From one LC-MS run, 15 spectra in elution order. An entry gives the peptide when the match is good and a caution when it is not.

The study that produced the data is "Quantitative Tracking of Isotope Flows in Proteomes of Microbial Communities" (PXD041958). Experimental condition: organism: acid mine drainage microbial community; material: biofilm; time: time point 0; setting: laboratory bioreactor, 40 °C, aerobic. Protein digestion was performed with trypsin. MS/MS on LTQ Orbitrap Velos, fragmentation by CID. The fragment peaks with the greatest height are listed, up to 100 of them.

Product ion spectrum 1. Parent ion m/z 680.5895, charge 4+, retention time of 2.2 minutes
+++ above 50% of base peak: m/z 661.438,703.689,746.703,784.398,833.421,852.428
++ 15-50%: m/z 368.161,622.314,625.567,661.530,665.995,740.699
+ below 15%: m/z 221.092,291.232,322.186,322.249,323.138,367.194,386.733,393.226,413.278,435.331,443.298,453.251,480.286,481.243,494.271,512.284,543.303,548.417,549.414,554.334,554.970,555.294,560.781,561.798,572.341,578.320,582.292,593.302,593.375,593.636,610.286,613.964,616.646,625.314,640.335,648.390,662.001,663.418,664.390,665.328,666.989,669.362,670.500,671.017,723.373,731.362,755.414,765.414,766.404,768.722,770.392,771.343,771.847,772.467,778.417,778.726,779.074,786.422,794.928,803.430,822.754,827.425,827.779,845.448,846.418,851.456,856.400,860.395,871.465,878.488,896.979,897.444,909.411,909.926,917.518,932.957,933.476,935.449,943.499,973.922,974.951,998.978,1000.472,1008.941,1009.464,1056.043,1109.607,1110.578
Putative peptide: YGFLEIMSDEAREYLESLEPAKK picked at isotope +1
ID confidence: 99%
Intensity explained: 64%
Annotation:
443.298: y4
572.341: y5 +E
386.733: y7++ +SL
593.302: y15+++
622.314: y16+++ +S
665.995: y17+++ +M
703.689: y18+++ +I
746.703: y19+++ +E
784.398: y20+++ +L
833.421: y21+++ +F
625.314: y21++++
852.428: y22+++ +G
221.092: b2 +YG
368.161: b3 +F
481.243: b4 +L
610.286: b5 +E
723.373: b6 +I
771.343: b13++
554.334: y5-H2O
1008.941: b17-NH3++
453.251: a4
582.292: a5
593.636: y15+++ M+1
625.567: y21++++ M+1
771.847: b13++ M+1

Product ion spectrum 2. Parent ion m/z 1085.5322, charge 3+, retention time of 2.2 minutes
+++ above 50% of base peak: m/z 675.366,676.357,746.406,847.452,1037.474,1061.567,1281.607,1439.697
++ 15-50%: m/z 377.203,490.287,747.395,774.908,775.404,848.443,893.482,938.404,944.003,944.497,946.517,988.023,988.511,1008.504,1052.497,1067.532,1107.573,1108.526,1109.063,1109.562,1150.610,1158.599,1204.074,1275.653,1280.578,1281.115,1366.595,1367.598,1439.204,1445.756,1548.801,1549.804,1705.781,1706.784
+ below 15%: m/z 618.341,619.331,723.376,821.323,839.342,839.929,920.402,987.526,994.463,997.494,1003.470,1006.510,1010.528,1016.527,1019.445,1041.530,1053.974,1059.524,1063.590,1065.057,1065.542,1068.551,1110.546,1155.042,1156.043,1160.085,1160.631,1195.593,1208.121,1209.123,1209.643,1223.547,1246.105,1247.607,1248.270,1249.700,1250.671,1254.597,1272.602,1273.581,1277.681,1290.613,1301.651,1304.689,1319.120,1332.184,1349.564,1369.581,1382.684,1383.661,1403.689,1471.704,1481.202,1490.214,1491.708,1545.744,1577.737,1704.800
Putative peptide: TSGEMFWVVSNGSPLQPAMVGFVSAGQITEK
ID confidence: 85%
Other candidates: TAGEM[+15.9949]FWVVSNGSPLQPAMVGFVSAGQITEK [5%]
Intensity explained: 22%
Annotation under the best match:
377.203: y3 +TEK
490.287: y4 +I
618.341: y5 +Q
675.366: y6 +G
746.406: y7 +A
1109.562: y22++
839.342: b7
938.404: b8 +V
1037.474: b9 +V
1061.567: y10-H2O
821.323: b7-H2O
920.402: b8-H2O

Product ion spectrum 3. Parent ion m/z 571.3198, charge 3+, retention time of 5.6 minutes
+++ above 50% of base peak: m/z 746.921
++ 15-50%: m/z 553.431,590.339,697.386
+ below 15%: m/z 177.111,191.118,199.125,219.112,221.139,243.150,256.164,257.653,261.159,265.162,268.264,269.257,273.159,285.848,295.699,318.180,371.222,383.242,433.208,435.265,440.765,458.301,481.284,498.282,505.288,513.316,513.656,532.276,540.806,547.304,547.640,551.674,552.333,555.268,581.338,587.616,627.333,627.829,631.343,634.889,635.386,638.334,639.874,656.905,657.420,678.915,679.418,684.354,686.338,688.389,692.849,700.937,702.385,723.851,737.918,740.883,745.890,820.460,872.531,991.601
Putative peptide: AFVDVVAQ[+0.9840]AHTILTPK picked at isotope +1
ID confidence: 60%
Other candidates: anything else [40%]
Annotation:
458.301: y4
440.765: y8++
505.288: y9++ +Q[+0.9840]
540.806: y10++ +A
590.339: y11++ +V
639.874: y12++ +V
697.386: y13++ +D
746.921: y14++ +V
498.282: y14+++
820.460: y15++ +F
547.304: y15+++
219.112: b2 +AF
318.180: b3 +V
433.208: b4 +D
532.276: b5 +V
631.343: b6 +V
702.385: b7 +A
627.333: b12++
221.139: y4-NH3++
581.338: y11-H2O++
737.918: y14-H2O++
191.118: a2
547.640: y15+++ M+1
627.829: b12++ M+1

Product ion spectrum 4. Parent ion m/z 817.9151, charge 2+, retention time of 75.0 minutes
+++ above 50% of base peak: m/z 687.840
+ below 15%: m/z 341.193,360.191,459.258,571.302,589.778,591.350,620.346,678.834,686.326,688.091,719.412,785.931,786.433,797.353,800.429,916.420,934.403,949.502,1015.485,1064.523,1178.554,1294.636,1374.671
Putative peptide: FIPVYVTEN[+0.9840]MVGHK
ID confidence: 99%
Intensity explained: 94%
Annotation:
341.193: y3 +GHK
571.302: y5 +MV
686.326: y6 +N[+0.9840]
916.420: y8 +TE
1015.485: y9 +V
1178.554: y10 +Y
589.778: y10++
1374.671: y12 +PV
687.840: y12++
620.346: b5
719.412: b6 +V
949.502: b8 +TE
1064.523: b9 +N[+0.9840]
1294.636: b11 +MV
797.353: y7-H2O
678.834: y12-H2O++
360.191: internal PVY
459.258: internal PVYV

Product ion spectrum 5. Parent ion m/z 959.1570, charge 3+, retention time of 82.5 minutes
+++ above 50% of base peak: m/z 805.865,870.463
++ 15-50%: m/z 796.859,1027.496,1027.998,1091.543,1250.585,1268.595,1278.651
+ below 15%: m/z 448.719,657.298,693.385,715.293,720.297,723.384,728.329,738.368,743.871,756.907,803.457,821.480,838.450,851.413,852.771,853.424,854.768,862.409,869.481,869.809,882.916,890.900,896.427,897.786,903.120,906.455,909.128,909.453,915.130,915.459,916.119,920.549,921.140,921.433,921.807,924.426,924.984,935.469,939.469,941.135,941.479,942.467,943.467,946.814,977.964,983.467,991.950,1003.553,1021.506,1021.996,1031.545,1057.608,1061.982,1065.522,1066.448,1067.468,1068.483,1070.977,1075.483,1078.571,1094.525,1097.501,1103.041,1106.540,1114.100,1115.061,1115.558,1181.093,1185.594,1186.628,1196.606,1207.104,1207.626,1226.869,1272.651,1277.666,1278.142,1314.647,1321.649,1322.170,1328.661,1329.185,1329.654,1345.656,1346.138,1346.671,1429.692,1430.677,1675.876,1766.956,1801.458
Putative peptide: AIESLGVPRDFEDSTAEHVKPLYSTI picked at isotope +1
ID confidence: 99%
Intensity explained: 23%
Annotation:
693.385: y6
821.480: y7 +K
920.549: y8 +V
1057.608: y9 +H
1186.628: y10 +E
723.384: y13++ +STA
1103.041: y19++
1181.093: y21++ +GV
1345.656: y24++ +ESL
1314.647: b12
1429.692: b13 +D
977.964: b18++
1027.496: b19++ +V
1091.543: b20++ +K
1196.606: b22++ +PL
1278.142: b23++ +Y
1321.649: b24++ +S
803.457: y7-H2O
1094.525: y19-NH3++
1272.651: y23-NH3++
1027.998: b19++ M+1
1278.651: b23++ M+1

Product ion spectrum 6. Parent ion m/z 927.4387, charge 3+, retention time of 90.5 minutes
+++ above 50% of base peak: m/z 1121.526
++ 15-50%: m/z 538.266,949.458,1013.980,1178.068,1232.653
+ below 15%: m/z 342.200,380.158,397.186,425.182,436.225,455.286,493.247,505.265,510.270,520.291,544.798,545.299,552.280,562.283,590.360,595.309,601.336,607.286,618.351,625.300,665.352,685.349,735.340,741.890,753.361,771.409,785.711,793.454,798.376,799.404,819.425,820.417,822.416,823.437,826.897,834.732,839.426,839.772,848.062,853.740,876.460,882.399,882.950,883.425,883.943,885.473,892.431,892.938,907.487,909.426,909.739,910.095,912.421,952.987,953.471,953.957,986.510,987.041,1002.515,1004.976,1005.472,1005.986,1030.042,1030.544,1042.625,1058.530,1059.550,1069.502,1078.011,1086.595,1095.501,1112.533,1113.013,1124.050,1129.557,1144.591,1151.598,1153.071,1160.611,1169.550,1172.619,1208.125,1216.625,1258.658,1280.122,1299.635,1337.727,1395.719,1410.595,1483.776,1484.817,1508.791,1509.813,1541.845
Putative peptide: GYGFISQENGEDIFVHYSAIGGSGFK picked at isotope +1
ID confidence: 99%
Intensity explained: 56%
Annotation:
552.280: y6
823.437: y9 +SAI
562.283: y11++ +HY
685.349: y13++ +FV
741.890: y14++ +I
799.404: y15++ +D
892.431: y17++ +GE
949.458: y18++ +N
1013.980: y19++ +E
1078.011: y20++ +Q
1121.526: y21++ +S
1178.068: y22++ +I
834.732: y23+++ +F
1280.122: y24++ +G
853.740: y24+++
425.182: b4
538.266: b5 +I
625.300: b6 +S
753.361: b7 +Q
882.399: b8 +E
883.425: y17-H2O++
1004.976: y19-H2O++
1005.472: y19-NH3++
1069.502: y20-NH3++
1112.533: y21-H2O++
1113.013: y21-NH3++
1169.550: y22-NH3++
607.286: b6-H2O
735.340: b7-H2O
397.186: a4
510.270: a5
892.938: y17++ M+1

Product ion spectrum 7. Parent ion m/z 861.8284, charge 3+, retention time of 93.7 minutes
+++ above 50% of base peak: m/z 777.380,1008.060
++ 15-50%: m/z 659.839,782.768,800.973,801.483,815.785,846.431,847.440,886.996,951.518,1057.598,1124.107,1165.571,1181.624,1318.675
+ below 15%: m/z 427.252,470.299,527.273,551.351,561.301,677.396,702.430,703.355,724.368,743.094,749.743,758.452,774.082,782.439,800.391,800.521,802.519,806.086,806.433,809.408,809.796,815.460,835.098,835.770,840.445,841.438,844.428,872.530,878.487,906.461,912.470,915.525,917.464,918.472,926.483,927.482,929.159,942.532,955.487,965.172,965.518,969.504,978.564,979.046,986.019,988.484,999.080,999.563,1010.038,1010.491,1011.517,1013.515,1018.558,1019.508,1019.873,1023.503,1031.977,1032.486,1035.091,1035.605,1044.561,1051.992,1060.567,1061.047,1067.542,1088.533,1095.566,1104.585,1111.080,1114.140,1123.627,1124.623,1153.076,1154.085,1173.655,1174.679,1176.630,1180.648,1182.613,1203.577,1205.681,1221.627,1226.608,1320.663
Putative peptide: VGSLLVLQ[+0.9840]GDKTVGIITETDLVRR
ID confidence: 90%
Intensity explained: 22%
Annotation:
800.973: y14++
886.996: y16++ +GD
951.518: y17++ +Q[+0.9840]
1008.060: y18++ +L
1057.598: y19++ +V
1114.140: y20++ +L
809.796: y22+++ +SL
470.299: b5
677.396: y12-H2O++
878.487: y16-NH3++
1205.681: y22-NH3++
551.351: b6-H2O

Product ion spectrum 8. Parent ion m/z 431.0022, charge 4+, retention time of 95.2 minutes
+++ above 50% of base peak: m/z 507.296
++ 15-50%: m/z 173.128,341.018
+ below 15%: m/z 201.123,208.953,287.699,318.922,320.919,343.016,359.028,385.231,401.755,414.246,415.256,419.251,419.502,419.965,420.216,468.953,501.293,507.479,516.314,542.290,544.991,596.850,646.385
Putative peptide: SIDLVFKDLDKLVSK picked at isotope +1
ID confidence: 99%
Intensity explained: 66%
Annotation:
287.699: y5++
401.755: y7++ +LD
596.850: y10++ +FKD
646.385: y11++ +V
468.953: y12+++ +L
507.296: y13+++ +D
544.991: y14+++ +I
201.123: b2 +SI
173.128: a2

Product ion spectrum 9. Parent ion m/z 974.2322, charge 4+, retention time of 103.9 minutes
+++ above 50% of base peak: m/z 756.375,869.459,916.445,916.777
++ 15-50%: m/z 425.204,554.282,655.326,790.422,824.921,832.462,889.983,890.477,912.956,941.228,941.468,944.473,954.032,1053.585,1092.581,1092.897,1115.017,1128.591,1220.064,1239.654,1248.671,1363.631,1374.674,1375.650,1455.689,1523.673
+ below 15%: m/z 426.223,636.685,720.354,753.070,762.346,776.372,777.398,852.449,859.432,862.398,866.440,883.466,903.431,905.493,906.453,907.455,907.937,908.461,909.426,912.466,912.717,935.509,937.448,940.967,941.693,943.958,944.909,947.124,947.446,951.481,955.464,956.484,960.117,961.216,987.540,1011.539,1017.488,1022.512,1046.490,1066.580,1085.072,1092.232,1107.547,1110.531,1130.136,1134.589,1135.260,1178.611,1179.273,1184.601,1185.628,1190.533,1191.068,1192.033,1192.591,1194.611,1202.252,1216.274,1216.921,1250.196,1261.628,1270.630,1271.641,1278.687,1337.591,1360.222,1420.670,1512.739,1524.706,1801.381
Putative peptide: MNNEESLDKYLADLSFDKDPLTGEIALLTTQHNR picked at isotope +2
ID confidence: 99%
Intensity explained: 41%
Annotation:
426.223: y3 +HNR
554.282: y4 +Q
655.326: y5 +T
756.375: y6 +T
869.459: y7 +L
1053.585: y9 +AL
832.462: y15++
889.983: y16++ +D
954.032: y17++ +K
1011.539: y18++ +D
1085.072: y19++ +F
1128.591: y20++ +S
790.422: y21+++ +L
852.449: y23+++ +AD
1092.232: y29+++
1135.260: y30+++ +E
1216.274: y32+++ +NE
912.466: y32++++
1337.591: b11
1523.673: b13 +AD
762.346: b13++
862.398: b15++ +LS
1115.017: b19++
1220.064: b21++ +PL
1363.631: b24++ +TGE
909.426: b24+++
947.124: b25+++ +I
1455.689: b26++ +A
1278.687: y11-NH3
890.477: y16++ M+1
912.717: y32++++ M+1

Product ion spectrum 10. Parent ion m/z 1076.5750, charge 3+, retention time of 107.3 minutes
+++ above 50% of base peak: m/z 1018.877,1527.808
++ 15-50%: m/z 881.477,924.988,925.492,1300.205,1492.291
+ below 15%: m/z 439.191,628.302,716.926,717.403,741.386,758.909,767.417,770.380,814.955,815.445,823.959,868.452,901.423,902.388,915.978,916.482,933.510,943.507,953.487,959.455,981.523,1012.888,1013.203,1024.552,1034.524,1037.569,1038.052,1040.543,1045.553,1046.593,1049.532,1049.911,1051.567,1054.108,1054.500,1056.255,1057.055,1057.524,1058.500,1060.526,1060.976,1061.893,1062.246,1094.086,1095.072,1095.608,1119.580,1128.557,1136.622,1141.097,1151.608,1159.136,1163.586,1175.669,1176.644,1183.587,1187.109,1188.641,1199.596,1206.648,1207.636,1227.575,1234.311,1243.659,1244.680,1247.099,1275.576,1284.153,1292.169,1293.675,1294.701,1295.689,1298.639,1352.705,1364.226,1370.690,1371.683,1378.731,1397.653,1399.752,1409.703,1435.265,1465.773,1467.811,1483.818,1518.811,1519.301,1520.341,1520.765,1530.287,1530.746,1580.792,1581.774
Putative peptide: ALHNIAEALLEKETLDSPQIDALIQAANAPG picked at isotope +1
ID confidence: 99%
Intensity explained: 51%
Annotation:
628.302: y7
741.386: y8 +I
1040.543: y11 +DAL
1378.731: y14 +PQI
1465.773: y15 +S
1580.792: y16 +D
933.510: b9
1046.593: b10 +L
767.417: b14++
823.959: b15++ +L
881.477: b16++ +D
924.988: b17++ +S
1094.086: b20++ +PQI
1151.608: b21++ +D
1187.109: b22++ +A
1243.659: b23++ +L
1300.205: b24++ +I
1364.226: b25++ +Q
1399.752: b26++ +A
1435.265: b27++ +A
1492.291: b28++ +N
1527.808: b29++ +A
916.482: b9-NH3
758.909: b14-NH3++
814.955: b15-H2O++
815.445: b15-NH3++
915.978: b17-H2O++
1518.811: b29-H2O++
1519.301: b29-NH3++
925.492: b17++ M+1

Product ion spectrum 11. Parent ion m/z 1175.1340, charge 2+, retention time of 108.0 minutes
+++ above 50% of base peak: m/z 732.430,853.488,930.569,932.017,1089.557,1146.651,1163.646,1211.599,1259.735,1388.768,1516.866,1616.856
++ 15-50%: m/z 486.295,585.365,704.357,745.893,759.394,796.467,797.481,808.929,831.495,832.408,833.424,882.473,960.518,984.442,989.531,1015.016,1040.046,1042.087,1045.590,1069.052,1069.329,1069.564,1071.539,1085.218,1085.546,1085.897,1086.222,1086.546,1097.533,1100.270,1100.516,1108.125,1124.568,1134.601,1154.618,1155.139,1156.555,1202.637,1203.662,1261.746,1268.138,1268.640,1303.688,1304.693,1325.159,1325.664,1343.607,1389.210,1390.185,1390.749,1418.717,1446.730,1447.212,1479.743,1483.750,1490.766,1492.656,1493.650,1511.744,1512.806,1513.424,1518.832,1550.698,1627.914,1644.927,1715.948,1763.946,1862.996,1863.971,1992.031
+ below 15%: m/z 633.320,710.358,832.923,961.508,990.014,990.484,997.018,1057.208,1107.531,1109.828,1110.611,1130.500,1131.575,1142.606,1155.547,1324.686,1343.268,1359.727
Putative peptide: VGITDFAQKEITDVVFVELPK picked at isotope +1
ID confidence: 90%
Intensity explained: 43%
Annotation:
486.295: y4
585.365: y5 +V
732.430: y6 +F
831.495: y7 +V
930.569: y8 +V
1045.590: y9 +D
1146.651: y10 +T
1259.735: y11 +I
1388.768: y12 +E
1516.866: y13 +K
1644.927: y14 +Q
1715.948: y15 +A
989.531: y17++ +DF
1040.046: y18++ +T
633.320: b6
704.357: b7 +A
832.408: b8 +Q
960.518: b9 +K
1089.557: b10 +E
1202.637: b11 +I
1303.688: b12 +T
1418.717: b13 +D
759.394: b14++ +V
1616.856: b15 +V
808.929: b15++
1763.946: b16 +F
882.473: b16++
1862.996: b17 +V
932.017: b17++
1992.031: b18 +E
1627.914: y14-NH3
1071.539: b10-H2O
1304.693: b12 M+1

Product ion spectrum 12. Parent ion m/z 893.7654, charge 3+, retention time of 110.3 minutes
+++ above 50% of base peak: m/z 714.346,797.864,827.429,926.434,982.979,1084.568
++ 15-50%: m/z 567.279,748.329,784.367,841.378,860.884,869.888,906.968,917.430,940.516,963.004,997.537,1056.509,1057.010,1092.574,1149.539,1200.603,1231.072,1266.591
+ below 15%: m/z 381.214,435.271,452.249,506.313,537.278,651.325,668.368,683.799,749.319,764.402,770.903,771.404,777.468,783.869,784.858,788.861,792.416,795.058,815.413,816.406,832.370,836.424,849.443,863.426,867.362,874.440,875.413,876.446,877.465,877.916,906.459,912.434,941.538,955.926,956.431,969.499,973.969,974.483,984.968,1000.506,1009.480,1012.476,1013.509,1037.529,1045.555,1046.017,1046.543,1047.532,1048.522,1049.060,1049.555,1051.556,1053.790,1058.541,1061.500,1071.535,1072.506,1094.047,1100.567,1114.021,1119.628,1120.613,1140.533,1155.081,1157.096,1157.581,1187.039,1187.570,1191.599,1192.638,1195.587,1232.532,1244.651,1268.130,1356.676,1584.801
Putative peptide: DYSESTAIDIDREVSGIIFDAYAK picked at isotope +1
ID confidence: 99%
Intensity explained: 68%
Annotation:
381.214: y3 +YAK
452.249: y4 +A
567.279: y5 +D
714.346: y6 +F
827.429: y7 +I
940.516: y8 +I
997.537: y9 +G
1084.568: y10 +S
792.416: y14++
906.459: y16++ +DI
963.004: y17++ +I
1049.060: y19++ +TA
1092.574: y20++ +S
1157.096: y21++ +E
1200.603: y22++ +S
867.362: b8
683.799: b12++
748.329: b13++ +E
797.864: b14++ +V
841.378: b15++ +S
869.888: b16++ +G
926.434: b17++ +I
982.979: b18++ +I
1056.509: b19++ +F
1114.021: b20++ +D
1149.539: b21++ +A
1231.072: b22++ +Y
1266.591: b23++ +A
1191.599: y22-H2O++
788.861: b14-H2O++
832.370: b15-H2O++
860.884: b16-H2O++
917.430: b17-H2O++
973.969: b18-H2O++
1140.533: b21-H2O++
906.968: y16++ M+1
1049.555: y19++ M+1
1057.010: b19++ M+1

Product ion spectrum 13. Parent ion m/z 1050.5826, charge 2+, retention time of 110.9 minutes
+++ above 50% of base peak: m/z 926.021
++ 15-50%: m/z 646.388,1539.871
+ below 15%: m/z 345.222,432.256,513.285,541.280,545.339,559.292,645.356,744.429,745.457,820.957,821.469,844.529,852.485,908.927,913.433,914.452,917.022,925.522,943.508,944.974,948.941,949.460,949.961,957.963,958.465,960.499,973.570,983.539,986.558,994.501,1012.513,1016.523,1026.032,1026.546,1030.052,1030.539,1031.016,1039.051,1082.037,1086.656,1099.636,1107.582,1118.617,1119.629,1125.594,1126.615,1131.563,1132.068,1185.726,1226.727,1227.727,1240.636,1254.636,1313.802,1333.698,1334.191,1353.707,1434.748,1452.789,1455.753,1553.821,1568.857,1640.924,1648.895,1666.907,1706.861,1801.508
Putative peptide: VLGGMTPEQVIEVVTISGLR picked at isotope +2
ID confidence: 99%
Intensity explained: 37%
Annotation:
345.222: y3 +GLR
432.256: y4 +S
545.339: y5 +I
646.388: y6 +T
745.457: y7 +V
844.529: y8 +V
973.570: y9 +E
1086.656: y10 +I
1185.726: y11 +V
1539.871: y14 +PEQ
1640.924: y15 +T
820.957: y15++
943.508: y18++ +GGM
559.292: b6
913.433: b9 +PEQ
1012.513: b10 +V
1125.594: b11 +I
1254.636: b12 +E
1353.707: b13 +V
1452.789: b14 +V
1553.821: b15 +T
1666.907: b16 +I
541.280: b6-H2O
994.501: b10-H2O
1107.582: b11-H2O
1434.748: b14-H2O
1648.895: b16-H2O

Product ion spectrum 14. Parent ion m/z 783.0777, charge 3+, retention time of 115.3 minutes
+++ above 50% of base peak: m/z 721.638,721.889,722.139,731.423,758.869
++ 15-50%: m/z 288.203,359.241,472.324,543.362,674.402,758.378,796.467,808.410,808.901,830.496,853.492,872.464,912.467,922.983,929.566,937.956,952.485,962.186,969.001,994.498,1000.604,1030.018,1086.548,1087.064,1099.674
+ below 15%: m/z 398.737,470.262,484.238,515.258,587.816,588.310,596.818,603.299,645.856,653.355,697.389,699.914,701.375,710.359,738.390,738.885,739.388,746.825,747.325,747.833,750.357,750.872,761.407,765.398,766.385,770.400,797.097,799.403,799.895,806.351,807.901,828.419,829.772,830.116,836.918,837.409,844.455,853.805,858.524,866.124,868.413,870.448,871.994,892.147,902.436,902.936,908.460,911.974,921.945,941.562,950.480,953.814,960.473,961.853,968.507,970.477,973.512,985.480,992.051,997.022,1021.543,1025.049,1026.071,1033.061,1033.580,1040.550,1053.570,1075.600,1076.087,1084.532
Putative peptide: GIETTTGPLGQ[+0.9840]GFANAVGMALALR picked at isotope +1
ID confidence: 45%
Other candidates: GIETTTGPLGQGFAN[+0.9840]AVGMALALR picked at isotope +1 [45%]
Annotation under the best match:
288.203: y2 +LR
359.241: y3 +A
472.324: y4 +L
543.362: y5 +A
674.402: y6 +M
731.423: y7 +G
830.496: y8 +V
645.856: y13++
738.885: y15++ +GQ[+0.9840]
872.464: y18++ +GPL
922.983: y19++ +T
973.512: y20++ +T
603.299: b6
484.238: b5-H2O
739.388: y15++ M+1

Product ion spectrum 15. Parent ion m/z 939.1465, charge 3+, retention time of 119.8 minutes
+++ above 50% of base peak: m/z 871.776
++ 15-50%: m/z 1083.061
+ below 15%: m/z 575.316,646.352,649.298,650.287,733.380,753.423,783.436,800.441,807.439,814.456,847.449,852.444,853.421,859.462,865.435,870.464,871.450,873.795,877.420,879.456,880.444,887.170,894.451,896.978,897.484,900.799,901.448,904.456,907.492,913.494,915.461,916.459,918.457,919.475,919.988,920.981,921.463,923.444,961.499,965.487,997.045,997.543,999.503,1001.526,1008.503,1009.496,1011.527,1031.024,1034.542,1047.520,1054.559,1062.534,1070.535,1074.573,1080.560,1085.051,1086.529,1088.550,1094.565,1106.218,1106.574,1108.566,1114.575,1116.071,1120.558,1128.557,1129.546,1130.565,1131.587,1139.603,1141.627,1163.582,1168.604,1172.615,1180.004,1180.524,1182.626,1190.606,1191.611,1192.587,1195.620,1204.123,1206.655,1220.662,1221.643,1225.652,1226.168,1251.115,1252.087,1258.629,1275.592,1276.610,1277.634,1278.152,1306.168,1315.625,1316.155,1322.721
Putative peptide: AMGFEIGDSLVEDNLLHIPLEMLEK picked at isotope +2
ID confidence: 90%
Intensity explained: 21%
Annotation:
859.462: y7
847.449: y14++
896.978: y15++ +V
997.045: y17++ +SL
1054.559: y18++ +D
1139.603: y20++ +IG
1204.123: y21++ +E
1277.634: y22++ +F
1306.168: y23++ +G
649.298: b6
1083.061: b20++
1195.620: y21-NH3++
897.484: y15++ M+1
997.543: y17++ M+1